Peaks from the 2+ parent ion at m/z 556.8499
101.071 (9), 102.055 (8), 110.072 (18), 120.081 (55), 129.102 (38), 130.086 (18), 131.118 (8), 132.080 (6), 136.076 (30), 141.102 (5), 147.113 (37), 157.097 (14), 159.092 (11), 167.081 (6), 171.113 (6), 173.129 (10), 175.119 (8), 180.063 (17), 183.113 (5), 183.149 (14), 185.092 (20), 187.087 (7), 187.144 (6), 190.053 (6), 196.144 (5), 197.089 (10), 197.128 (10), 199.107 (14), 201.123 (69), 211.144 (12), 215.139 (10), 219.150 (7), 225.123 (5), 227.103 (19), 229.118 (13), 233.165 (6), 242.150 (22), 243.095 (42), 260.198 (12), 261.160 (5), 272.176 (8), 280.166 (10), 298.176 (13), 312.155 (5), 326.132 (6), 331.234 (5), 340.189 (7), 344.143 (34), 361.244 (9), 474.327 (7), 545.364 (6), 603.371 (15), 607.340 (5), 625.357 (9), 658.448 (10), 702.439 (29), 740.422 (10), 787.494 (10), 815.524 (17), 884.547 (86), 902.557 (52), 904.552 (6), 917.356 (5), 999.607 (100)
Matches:
- LPSLVEITLK - secure
Elemental formula: C52H93N11O15
Cleavages seen: 9 of 9
Protein: Serine/threonine-protein phosphatase (ppp5c, F6NMN3)
Protein positions: 213-222
Measured neutral mass: 1111.685 Da
Assignments: 102.055 [imm E], 129.102 [y1-H2O], 130.086 [y1-NH3], 147.113 [y1], 183.149 [a2], 211.144 [b2], 260.198 [y2], 280.166 [b3-H2O], 298.176 [b3], 361.244 [y3], 474.327 [y4], 603.371 [y5], 702.439 [y6], 815.524 [y7], 884.547 [y8-H2O], 902.557 [y8], 999.607 [y9]

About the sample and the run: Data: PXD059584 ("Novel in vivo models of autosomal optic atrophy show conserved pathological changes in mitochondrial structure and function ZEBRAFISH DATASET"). Sampled organism(s): Danio rerio. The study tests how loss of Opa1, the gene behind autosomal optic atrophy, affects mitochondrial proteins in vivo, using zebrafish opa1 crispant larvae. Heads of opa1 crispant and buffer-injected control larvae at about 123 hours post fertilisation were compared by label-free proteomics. Sample conditions: material: larval heads. The digestion used trypsin. Source instrument: Q Exactive. Where isotope peaks gave a fragment's charge, it was converted to its singly charged m/z.